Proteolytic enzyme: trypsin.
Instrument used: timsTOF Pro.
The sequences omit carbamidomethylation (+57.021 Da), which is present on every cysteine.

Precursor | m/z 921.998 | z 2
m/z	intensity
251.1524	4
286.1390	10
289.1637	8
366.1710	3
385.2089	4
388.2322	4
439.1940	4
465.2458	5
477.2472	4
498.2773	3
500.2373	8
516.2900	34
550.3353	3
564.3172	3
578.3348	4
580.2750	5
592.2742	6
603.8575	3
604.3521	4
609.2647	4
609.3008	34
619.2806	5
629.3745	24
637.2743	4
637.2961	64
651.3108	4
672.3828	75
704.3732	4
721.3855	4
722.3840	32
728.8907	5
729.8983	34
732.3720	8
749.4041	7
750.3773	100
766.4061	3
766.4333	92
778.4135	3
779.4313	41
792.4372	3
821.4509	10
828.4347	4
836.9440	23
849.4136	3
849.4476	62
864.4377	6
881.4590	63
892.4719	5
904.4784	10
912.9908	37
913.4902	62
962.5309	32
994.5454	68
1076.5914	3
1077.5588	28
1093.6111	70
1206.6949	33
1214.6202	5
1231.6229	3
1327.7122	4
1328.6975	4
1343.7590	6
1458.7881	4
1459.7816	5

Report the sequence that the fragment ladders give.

The precursor's neutral mass is 1841.981 Da, given m/z 921.998 and charge 2+.

y ions in order from the C-terminus, measured from water plus a proton (19.018):
y2 289.1637: +270.1459 = perhaps N + R (order unknown)
y3 388.2322: +99.0685 = V
y4 516.2900: +128.0578 = Q
y5 629.3745: +113.0845 = L/I
y6 766.4333: +137.0588 = H
y7 881.4590: +115.0257 = D
y8 994.5454: +113.0864 = L/I
y9 1093.6111: +99.0657 = V
y10 1206.6949: +113.0838 = L/I
y11 1343.7590: +137.0641 = H
y12 1458.7881: +115.0291 = D
End of the y ladder to MH+: 384.20 = an unassigned stretch

b fragments, read from the N-terminus, starting with one proton (1.007):
b? 286.1390: +285.1317 = perhaps E + R, or V + W (order unknown)
b? 385.2089: +99.0699 = V
b? 500.2373: +115.0284 = D
b? 637.2961: +137.0588 = H
b? 750.3773: +113.0812 = L/I
b? 849.4476: +99.0703 = V
b? 962.5309: +113.0833 = L/I
b? 1077.5588: +115.0279 = D
b? 1214.6202: +137.0614 = H
b? 1327.7122: +113.0920 = L/I

What the steps support is <gap 285.1317>VDHLVLDHLQV<gap 270.1459>; they leave the rest open. L stands for leucine or isoleucine, which have the same mass.

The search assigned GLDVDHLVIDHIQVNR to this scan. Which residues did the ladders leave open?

Gap 285.1317 -> GLD (285.132)
Gap 270.1459 -> NR (270.144)
The peptide's calculated mass is 1841.975 Da.

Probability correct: 0.99
Peak identities:
* 750.3773 = b7
* 766.4333 = y6
* 672.3828 = y11++
* 1093.6111 = y9
* 994.5454 = y8
* 637.2961 = b6
* 881.4590 = y7
* 849.4476 = b8
* 913.4902 = prec-NH3++
* 779.4313 = y13++
* 912.9908 = prec-H2O++
* 516.2900 = y4
* 729.8983 = y12++
* 609.3008 = a6
* 1206.6949 = y10
* 722.3840 = a7
* 962.5309 = b9
* 1077.5588 = b10
* 629.3745 = y5
* 836.9440 = y14++
* 286.1390 = b3
* 821.4509 = a8
* 500.2373 = b5
* 732.3720 = b7-H2O
* 289.1637 = y2
* 749.4041 = y6-NH3
* 1343.7590 = y11
* 864.4377 = y7-NH3
* 1214.6202 = b11
* 465.2458 = internal VDHL
* 619.2806 = b6-H2O
* 1459.7816 = y12 13C
* 251.1524 = internal HL
* 828.4347 = y14-NH3++
* 1327.7122 = b12
* 1458.7881 = y12
* 385.2089 = b4
* 388.2322 = y3
* 721.3855 = y12-NH3++
* 498.2773 = y4-H2O
* 1076.5914 = y9-NH3
* 603.8575 = y10++